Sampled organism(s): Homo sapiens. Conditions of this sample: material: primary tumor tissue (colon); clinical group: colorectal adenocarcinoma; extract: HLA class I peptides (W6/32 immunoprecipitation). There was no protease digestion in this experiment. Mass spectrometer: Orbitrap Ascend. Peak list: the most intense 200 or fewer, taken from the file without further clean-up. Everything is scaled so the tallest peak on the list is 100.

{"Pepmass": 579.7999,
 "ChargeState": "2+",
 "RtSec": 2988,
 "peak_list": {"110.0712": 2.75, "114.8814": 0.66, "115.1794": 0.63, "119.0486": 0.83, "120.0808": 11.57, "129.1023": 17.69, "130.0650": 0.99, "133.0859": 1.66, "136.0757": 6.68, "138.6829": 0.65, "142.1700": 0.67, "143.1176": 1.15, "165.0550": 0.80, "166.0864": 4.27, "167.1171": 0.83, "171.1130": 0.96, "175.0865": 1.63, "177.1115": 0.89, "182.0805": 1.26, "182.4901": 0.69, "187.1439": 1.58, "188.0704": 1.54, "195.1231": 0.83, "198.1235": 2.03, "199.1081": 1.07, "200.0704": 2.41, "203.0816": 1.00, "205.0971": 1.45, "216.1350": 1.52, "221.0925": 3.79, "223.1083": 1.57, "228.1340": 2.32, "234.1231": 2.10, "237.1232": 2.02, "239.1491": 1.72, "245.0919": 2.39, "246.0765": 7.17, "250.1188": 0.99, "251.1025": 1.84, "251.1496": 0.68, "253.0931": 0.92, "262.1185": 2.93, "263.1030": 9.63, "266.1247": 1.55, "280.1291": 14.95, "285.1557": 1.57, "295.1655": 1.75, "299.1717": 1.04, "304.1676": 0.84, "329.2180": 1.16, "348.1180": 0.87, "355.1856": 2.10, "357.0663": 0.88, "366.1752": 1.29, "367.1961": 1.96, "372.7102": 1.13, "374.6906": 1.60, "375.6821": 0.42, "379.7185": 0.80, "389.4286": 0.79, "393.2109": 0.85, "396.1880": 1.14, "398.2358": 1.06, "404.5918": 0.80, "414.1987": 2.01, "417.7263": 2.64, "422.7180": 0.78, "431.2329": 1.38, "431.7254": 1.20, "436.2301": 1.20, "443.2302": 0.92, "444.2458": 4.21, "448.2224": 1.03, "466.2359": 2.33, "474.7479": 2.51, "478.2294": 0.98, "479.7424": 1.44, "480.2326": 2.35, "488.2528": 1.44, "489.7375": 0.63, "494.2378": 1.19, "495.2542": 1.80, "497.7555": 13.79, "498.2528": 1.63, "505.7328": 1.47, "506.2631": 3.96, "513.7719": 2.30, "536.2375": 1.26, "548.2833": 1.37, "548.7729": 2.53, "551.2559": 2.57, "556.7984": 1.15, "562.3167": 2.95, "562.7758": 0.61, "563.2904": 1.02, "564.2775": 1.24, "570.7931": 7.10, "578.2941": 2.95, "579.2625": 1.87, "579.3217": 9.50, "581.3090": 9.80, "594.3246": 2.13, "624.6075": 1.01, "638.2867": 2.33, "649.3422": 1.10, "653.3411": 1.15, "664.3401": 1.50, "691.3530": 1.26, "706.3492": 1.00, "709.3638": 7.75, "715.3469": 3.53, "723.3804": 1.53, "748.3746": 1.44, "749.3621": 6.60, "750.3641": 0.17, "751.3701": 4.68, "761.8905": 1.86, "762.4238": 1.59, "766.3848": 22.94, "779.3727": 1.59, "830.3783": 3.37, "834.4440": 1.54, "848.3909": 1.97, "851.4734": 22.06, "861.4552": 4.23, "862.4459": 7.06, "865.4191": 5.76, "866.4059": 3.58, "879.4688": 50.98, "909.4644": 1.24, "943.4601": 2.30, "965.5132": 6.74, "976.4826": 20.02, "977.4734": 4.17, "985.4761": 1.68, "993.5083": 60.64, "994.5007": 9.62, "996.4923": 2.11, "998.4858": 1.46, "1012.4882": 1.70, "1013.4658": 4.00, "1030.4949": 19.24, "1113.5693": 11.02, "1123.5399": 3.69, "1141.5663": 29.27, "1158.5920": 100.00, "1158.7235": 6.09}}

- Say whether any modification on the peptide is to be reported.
  No, nothing to report.

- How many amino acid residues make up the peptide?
  The peptide is 10 residues long.

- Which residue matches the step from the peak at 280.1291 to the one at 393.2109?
  Between the peaks lies a gap of 113.0818, matching leucine or isoleucine (L/I), for which the residue mass is 113.0841.

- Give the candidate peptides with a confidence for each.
  KSLDHQGINF (prob. 99%)

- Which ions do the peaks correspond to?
  y1 +F at 166.09, y2 +N at 280.13, y3 +I at 393.21, y6 +HQG at 715.35, y7 +D at 830.38, y8 +L at 943.46, y9 +S at 1030.49, b2 +KS at 216.14, b3 +L at 329.22, b4 +D at 444.25, b6 +HQ at 709.36, b6 2+ at 355.19, b7 +G at 766.38, b8 +I at 879.47, b9 +N at 993.51, y2-H2O at 262.12, y2-NH3 at 263.10, y9-H2O at 1012.49, y9-NH3 at 1013.47, b2-H2O at 198.12, b2-NH3 at 199.11, b5-H2O at 563.29, b5-NH3 at 564.28, b6-H2O at 691.35, b7-H2O at 748.37, b7-NH3 at 749.36, b7-H2O 2+ at 374.69, b8-H2O at 861.46, b8-NH3 at 862.45, b8-H2O 2+ at 431.23, b8-NH3 2+ at 431.73, b9-NH3 at 976.48, b9-H2O 2+ at 488.25, a8 at 851.47, a9 at 965.51, precursor-H2O 2+ at 570.79, precursor at 1158.59, int. GI-CO at 143.12, int. GI at 171.11, int. IN at 228.13, int. DH at 253.09, int. HQ at 266.12, int. GIN at 285.16, int. QGI at 299.17, int. LDH at 366.18, int. HQGI at 436.23, int. LDHQ at 494.24, Imm-H at 110.07, Imm-F at 120.08, b7-NH3 isotope at 750.36

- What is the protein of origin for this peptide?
  Paired amphipathic helix protein Sin3a (SIN3A, Q96ST3), residues 727 to 736.

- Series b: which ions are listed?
  b2, b3, b4, b6, b7, b8 and b9.

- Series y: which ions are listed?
  y1, y2, y3, y6, y7, y8 and y9.

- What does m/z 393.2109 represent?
  m/z 393.2109 = y3; the last 3 residues (INF), charge 1+.